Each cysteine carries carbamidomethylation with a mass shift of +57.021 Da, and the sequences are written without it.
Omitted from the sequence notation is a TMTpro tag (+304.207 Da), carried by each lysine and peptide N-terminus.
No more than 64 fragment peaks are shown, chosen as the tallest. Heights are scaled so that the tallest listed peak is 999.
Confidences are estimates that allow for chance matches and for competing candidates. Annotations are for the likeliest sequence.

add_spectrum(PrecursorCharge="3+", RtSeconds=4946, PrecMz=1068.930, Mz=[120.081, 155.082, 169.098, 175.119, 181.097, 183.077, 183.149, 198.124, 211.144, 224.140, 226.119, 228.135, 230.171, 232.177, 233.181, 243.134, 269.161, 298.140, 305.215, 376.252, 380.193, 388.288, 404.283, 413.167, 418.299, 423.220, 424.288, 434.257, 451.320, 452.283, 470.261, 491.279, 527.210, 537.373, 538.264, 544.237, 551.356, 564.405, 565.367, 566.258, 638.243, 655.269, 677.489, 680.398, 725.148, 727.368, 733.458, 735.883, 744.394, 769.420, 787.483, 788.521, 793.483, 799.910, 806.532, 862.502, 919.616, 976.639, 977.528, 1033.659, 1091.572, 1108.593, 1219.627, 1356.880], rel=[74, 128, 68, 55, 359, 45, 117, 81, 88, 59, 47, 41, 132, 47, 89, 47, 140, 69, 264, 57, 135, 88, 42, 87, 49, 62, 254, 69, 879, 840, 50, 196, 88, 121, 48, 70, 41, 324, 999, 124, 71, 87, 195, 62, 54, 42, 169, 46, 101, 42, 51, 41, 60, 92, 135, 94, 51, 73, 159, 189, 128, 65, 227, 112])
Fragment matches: 120.081 imm(F), 169.098 internal PA, 183.149 internal LP-28, 198.124 internal QP-28, 211.144 internal LP, 226.119 internal QP, 228.135 internal LGG, 243.134 internal LE, 298.140 internal PAE, 305.215 tag ion, 413.167 internal PAED, 424.288 a1, 451.320 y1, 452.283 b1, 527.210 internal PAEDN, 537.373 a2, 551.356 internal PLLGGL, 564.405 y2, 565.367 b2, 655.269 internal PAEDNQ, 677.489 y3, 733.458 b4, 788.521 y4-18, 806.532 y4, 862.502 b5, 919.616 y5, 976.639 y6, 977.528 b6, 1033.659 y7, 1091.572 b7, 1219.627 b8, 1356.880 y10
Peptide matches:
- FLPAEDNQPM[Oxidation]AQGEPLLGGLELIK - highly likely, 90%
Mods: oxidation on M10; Theoretical neutral mass: 3203.7397 Da; Backbone bonds with an ion: 15 of 23; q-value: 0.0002; Order not shown by the fragments: P3-A4, P9-E14, P15-L17

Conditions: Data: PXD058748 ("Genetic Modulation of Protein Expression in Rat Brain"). Species of origin: Rattus norvegicus. Conditions of this sample: material: whole brain. The digesting enzyme was trypsin. Recorded with HCD fragmentation (instrument: Orbitrap Fusion).